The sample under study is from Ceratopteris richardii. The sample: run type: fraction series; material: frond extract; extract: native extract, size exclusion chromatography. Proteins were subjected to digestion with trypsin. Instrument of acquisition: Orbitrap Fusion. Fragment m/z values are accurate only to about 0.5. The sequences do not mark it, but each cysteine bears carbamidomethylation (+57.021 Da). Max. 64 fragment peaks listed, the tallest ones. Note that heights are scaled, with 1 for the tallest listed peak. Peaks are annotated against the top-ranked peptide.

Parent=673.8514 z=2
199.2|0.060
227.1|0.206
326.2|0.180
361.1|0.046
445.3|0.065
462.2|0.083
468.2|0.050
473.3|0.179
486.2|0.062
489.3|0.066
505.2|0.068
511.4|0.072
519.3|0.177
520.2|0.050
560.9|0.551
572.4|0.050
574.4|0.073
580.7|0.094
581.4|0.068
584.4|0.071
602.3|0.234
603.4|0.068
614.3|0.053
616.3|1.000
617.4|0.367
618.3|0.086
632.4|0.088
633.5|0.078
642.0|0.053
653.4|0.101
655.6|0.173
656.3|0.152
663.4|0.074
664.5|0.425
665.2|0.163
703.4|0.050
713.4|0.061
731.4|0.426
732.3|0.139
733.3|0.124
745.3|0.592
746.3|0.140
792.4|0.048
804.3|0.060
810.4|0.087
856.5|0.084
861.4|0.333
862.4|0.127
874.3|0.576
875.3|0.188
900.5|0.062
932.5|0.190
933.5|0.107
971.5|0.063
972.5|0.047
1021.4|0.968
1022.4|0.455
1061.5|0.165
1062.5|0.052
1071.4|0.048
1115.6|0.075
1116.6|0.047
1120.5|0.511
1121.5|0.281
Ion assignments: 361.1 [y3]; 519.3 [y5]; 616.3 [y6]; 745.3 [y7]; 874.3 [y8]; 1021.4 [y9]; 511.4 [y9²⁺]; 1120.5 [y10]; 560.9 [y10²⁺]; 227.1 [b2]; 326.2 [b3]; 473.3 [b4]; 602.3 [b5]; 731.4 [b6]; 1115.6 [b10]; 584.4 [b5-H2O]; 713.4 [b6-H2O]; 810.4 [b7-H2O]; 199.2 [a2]; 445.3 [a4]; 574.4 [a5]; 703.4 [a6]; 664.5 [p-H2O²⁺]; 520.2 [y5 iso1]; 603.4 [b5 iso1]; 617.4 [y6 iso1]; 732.3 [b6 iso1]; 746.3 [y7 iso1]; 875.3 [y8 iso1]; 1022.4 [y9 iso1]; 1116.6 [b10 iso1]; 1121.5 [y10 iso1]
Possible identities:
1. ILVFEEPSAEGR (0.99)
Elemental formula: C60H95N15O20; Precursor error: +0.3 ppm; Share of listed intensity explained: 73%; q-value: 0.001; Protein match: NAD-dependent epimerase/dehydratase domain-containing protein (KP509_32G073400, A0A8T2QW73); Protein positions: 249-260; Observed mass: 1345.688 Da; Specificity: one end was not made by the enzyme; Order not fixed by the main ion series: S8-A9, G11-R12